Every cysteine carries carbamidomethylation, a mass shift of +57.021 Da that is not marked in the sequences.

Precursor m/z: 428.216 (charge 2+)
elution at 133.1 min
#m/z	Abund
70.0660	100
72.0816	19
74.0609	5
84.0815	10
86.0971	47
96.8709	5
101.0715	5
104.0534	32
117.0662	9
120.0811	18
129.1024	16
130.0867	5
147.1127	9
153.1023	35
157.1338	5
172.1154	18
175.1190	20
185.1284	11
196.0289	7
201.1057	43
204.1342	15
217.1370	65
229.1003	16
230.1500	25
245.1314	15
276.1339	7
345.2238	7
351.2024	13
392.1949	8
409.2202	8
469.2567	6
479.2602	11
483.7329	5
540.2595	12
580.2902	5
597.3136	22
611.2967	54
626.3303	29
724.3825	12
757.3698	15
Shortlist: {"MLAMFSR": "fairly confident, 95%"}
Modifications: none; Formula: C37H62N10O9S2; Monoisotopic mass: 854.4143 Da; Explained intensity: 38%; Bond coverage: 5 of 6
Fragment matches: 175.12 is y1, 409.22 is y3, 540.26 is y4, 611.30 is y5, 724.38 is y6, 245.13 is b2, 392.19 is y3-NH3, 217.14 is a2, 86.10 is imm(L/I), 104.05 is imm(M), 120.08 is imm(F)

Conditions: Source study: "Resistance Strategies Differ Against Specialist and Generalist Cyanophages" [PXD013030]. Sample details: organism: Synechococcus; treatment: cyanophage infection. Digested with trypsin. Setup: Q Exactive, HCD.